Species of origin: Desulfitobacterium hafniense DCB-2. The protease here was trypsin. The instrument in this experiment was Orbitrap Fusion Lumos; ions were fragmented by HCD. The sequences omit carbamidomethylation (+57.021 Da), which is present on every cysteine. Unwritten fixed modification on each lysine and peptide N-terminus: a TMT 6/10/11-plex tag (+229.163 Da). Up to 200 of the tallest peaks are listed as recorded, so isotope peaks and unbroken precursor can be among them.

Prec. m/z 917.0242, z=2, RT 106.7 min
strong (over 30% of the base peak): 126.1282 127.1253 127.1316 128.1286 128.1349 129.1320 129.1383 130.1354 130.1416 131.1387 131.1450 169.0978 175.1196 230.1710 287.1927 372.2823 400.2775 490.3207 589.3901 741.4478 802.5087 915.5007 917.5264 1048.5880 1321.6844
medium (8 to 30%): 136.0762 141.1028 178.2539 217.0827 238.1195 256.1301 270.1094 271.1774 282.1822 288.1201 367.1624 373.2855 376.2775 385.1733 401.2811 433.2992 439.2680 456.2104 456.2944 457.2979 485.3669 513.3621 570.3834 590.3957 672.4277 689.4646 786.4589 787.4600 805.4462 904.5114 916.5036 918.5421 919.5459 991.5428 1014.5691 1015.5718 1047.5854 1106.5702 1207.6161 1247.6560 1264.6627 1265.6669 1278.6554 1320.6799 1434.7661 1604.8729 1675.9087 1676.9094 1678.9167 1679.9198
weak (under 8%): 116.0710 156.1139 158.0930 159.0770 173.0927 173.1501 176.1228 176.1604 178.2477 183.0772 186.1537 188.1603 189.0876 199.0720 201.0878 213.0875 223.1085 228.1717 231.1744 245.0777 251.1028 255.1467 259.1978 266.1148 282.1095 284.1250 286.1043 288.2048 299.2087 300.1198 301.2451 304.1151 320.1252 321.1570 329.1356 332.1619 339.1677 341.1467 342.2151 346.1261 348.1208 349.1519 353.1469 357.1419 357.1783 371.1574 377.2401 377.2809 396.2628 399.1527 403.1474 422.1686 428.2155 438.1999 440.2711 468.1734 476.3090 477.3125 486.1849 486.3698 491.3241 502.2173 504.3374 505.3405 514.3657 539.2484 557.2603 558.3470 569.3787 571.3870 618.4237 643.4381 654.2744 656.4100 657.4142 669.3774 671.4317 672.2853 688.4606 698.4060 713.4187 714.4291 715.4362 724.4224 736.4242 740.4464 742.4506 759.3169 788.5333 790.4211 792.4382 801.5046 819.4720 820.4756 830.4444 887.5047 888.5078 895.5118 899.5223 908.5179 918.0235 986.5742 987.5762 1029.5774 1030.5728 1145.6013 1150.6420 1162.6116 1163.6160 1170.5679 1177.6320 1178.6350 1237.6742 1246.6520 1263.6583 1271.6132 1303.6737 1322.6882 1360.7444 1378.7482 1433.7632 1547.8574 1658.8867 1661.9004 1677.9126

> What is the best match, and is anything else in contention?
1) GLIGTDEVYSLPALR | 99%

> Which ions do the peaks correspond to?
126.1282 [tag reporter]; 127.1253 [tag reporter]; 127.1316 [tag reporter]; 128.1286 [tag reporter]; 128.1349 [tag reporter]; 129.1320 [tag reporter]; 129.1383 [tag reporter]; 130.1354 [tag reporter]; 130.1416 [tag reporter]; 131.1387 [tag reporter]; 131.1450 [tag reporter]; 136.0762 [imm. Y]; 158.0930 [y1-NH3]; 175.1196 [y1]; 176.1228 [y1 iso1]; 230.1710 [intact tag]; 231.1744 [intact tag iso1]; 259.1978 [a1]; 271.1774 [y2-NH3]; 282.1822 [internal LPA]; 287.1927 [b1]; 288.2048 [y2]; 342.2151 [y3-NH3]; 346.1261 [internal TDE]; 372.2823 [a2]; 373.2855 [a2 iso1]; 400.2775 [b2]; 401.2811 [b2 iso1]; 403.1474 [internal GTDE]; 439.2680 [y4-NH3]; 440.2711 [y4-NH3 iso1]; 456.2944 [y4]; 457.2979 [y4 iso1]; 485.3669 [a3]; 486.3698 [a3 iso1]; 513.3621 [b3]; 514.3657 [b3 iso1]; 569.3787 [y5]; 570.3834 [b4]; 571.3870 [b4 iso1]; 643.4381 [a5]; 656.4100 [y6]; 657.4142 [y6 iso1]; 671.4317 [b5]; 786.4589 [b6]; 787.4600 [b6 iso1]; 819.4720 [y7]; 820.4756 [y7 iso1]; 986.5742 [a8]; 987.5762 [a8 iso1]; 1014.5691 [b8]; 1015.5718 [b8 iso1]; 1029.5774 [y9-H2O]; 1030.5728 [y9-H2O iso1]; 1047.5854 [y9]; 1162.6116 [y10]; 1177.6320 [b9]; 1178.6350 [b9 iso1]; 1246.6520 [b10-H2O]; 1263.6583 [y11]; 1264.6627 [b10]; 1265.6669 [b10 iso1]; 1320.6799 [y12]; 1433.7632 [y13]

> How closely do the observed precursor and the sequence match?
The m/z should be 917.0196 in theory, so the error is +5.0 ppm.